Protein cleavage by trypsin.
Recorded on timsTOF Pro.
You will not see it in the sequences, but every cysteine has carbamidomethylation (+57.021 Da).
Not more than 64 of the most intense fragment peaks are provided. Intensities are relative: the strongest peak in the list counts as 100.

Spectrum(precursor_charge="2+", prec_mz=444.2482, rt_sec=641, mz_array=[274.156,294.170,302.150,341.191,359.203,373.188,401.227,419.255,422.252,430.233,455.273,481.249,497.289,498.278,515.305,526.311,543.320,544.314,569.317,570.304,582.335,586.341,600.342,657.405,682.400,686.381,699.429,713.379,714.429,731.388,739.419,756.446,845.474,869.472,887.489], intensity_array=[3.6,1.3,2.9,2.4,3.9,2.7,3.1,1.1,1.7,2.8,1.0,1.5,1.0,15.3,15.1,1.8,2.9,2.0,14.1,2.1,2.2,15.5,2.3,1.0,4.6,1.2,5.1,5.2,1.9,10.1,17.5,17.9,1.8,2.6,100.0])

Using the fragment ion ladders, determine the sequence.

The precursor m/z of 444.2482 at charge 2+ translates to a neutral mass of 886.482 Da.

Starting from water plus a proton (19.018), the y series reads from the C-terminus:
y? 515.305: +496.287 = a gap that this step does not resolve
y? 586.341: +71.036 = A
y? 699.429: +113.088 = L/I
y? 756.446: +57.017 = G
From the end of the y ladder to the whole peptide (MH+): 131.04 = M

Series: b; read from: N-terminus; start: a proton (1.007):
b? 302.150: +301.143 = a gap that this step does not resolve
b? 373.188: +71.038 = A
b? 713.379: +340.191 = a gap that this step does not resolve
Delta mass, final b ion to full peptide (MH+ minus water): 156.10 = R

Sequence with mass gaps: MGLA<340.191>R. Leu and Ile weigh the same, so both are written L.

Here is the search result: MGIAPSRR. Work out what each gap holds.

The gap of 340.191 is PSR, calculated 340.186.
Calculated mass 886.481 Da; observed 886.482 Da.

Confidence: almost certain
Annotation:
| m/z | ion |
|---|---|
| 274.156 | a3 |
| 302.150 | b3 |
| 341.191 | int. PSR |
| 373.188 | b4 |
| 401.227 | y3-NH3 |
| 497.289 | y4-H2O |
| 498.278 | y4-NH3 |
| 515.305 | y4 |
| 569.317 | y5-NH3 |
| 586.341 | y5 |
| 682.400 | y6-NH3 |
| 699.429 | y6 |
| 713.379 | b7 |
| 739.419 | y7-NH3 |
| 756.446 | y7 |
| 887.489 | precursor |